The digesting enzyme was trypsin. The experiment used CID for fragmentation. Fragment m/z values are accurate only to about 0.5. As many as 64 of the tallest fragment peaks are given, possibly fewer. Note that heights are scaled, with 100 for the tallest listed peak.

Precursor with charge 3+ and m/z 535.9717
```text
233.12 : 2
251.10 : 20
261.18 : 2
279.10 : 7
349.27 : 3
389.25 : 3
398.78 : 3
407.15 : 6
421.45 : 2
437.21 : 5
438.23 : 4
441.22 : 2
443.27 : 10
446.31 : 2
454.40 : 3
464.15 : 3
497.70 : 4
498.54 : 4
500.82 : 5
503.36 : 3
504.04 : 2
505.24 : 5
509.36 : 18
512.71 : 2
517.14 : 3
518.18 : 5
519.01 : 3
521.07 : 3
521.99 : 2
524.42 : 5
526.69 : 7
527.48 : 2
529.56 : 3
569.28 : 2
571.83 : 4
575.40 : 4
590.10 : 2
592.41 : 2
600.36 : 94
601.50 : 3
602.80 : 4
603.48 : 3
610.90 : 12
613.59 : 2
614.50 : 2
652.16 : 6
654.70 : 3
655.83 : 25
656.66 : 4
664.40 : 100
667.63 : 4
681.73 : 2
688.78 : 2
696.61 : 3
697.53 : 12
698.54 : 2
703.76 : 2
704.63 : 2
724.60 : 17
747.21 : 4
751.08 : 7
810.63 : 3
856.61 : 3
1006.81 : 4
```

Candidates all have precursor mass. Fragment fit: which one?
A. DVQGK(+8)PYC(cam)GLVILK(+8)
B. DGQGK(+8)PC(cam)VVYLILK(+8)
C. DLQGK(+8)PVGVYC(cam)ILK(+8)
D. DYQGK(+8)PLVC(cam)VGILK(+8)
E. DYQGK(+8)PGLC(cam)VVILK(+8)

D, which is DYQGK(+8)PLVC(cam)VGILK(+8).

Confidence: 0.99
Peak assignments:
251.10  a2
279.10  b2
398.78  y7++
407.15  b3
443.27  y12+++
464.15  b4
504.04  y9++
600.36  b5 or y11++
655.83  y12-NH3++ or y12-H2O++
664.40  y12++
697.53  y6
698.54  y6 M+1